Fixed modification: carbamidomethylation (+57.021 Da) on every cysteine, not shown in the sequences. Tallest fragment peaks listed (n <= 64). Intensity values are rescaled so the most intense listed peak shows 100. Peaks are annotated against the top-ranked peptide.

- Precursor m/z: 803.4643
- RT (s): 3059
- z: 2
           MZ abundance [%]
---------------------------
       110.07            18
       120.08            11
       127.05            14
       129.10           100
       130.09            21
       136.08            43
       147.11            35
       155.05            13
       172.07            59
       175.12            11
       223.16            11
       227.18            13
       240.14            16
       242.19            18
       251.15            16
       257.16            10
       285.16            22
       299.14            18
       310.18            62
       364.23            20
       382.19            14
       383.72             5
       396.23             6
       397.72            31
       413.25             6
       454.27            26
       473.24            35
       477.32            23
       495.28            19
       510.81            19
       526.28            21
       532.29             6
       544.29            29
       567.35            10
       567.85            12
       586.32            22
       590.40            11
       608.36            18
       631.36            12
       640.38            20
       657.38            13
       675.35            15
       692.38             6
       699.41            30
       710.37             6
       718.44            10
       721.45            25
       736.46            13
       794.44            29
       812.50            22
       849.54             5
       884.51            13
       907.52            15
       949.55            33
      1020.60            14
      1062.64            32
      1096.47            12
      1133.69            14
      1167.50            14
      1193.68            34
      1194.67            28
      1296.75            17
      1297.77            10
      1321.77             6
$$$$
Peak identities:
* 147.11 = y1
* 310.18 = y2
* 473.24 = y3
* 586.32 = y4
* 699.41 = y5
* 812.50 = y6
* 949.55 = y7
* 1062.64 = y8
* 1193.68 = y9
* 1321.77 = y10
* 172.07 = b2
* 285.16 = b3
* 413.25 = b4
* 544.29 = b5
* 657.38 = b6
* 794.44 = b7
* 397.72 = b7^2
* 907.52 = b8
* 454.27 = b8^2
* 1020.60 = b9
* 510.81 = b9^2
* 1133.69 = b10
* 567.35 = b10^2
* 1296.75 = b11
* 129.10 = y1-H2O
* 130.09 = y1-NH3
* 155.05 = b2-NH3
* 396.23 = b4-NH3
* 526.28 = b5-H2O
* 257.16 = a3
* 223.16 = IH-CO internal
* 227.18 = IL internal
* 242.19 = LK internal
* 251.15 = IH internal
* 364.23 = IHI internal
* 382.19 = MIH internal
* 477.32 = IHIL internal
* 495.28 = MIHI internal
* 110.07 = immonium H
* 136.08 = immonium Y
* 567.85 = b10^2 M+1
Interpretation: GNLKMIHILLYYK
Probability correct: 99%
Other contenders: none in contention
PTMs: none | Formula: C77H124N18O17S | Error: +1.7 ppm | Bonds covered: 11 of 12 | Taxon: Homo sapiens

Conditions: The sample was taken from Homo sapiens. Protease: trypsin. Acquired with HCD fragmentation.